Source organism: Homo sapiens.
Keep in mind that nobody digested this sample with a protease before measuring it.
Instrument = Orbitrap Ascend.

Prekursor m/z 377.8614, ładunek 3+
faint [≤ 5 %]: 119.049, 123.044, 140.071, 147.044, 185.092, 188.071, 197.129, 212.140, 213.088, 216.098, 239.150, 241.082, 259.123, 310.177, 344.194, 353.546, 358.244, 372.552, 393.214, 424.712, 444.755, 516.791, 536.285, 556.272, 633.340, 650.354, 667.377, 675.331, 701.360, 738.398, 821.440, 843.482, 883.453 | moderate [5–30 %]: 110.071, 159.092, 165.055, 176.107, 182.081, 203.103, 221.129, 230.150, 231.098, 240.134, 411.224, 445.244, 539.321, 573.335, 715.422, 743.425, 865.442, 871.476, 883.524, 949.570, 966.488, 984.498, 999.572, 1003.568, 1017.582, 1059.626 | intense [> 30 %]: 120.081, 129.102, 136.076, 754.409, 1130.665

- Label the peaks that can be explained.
  - F immonium, 120.081
- Y immonium, 136.076
- y1, 182.081
- TE-CO internal, 203.103
- KT-H2O internal, 212.140
- TE-H2O internal, 213.088
- SQ internal, 216.098
- a2, 221.129
- KT internal, 230.150
- TE internal, 231.098
- y2, 310.177
- SQK internal, 344.194
- KTK internal, 358.244
- y3-H2O, 393.214
- y3, 411.224
- SQKT internal, 445.244
- y4, 539.321
- y5-NH3, 650.354
- y5, 667.377
- y6, 754.409
- y7-H2O, 865.442
- y7, 883.453
- y8-H2O, 966.488
- y8, 984.498

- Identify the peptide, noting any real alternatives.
  - FTESQKTKY (confidence 99%)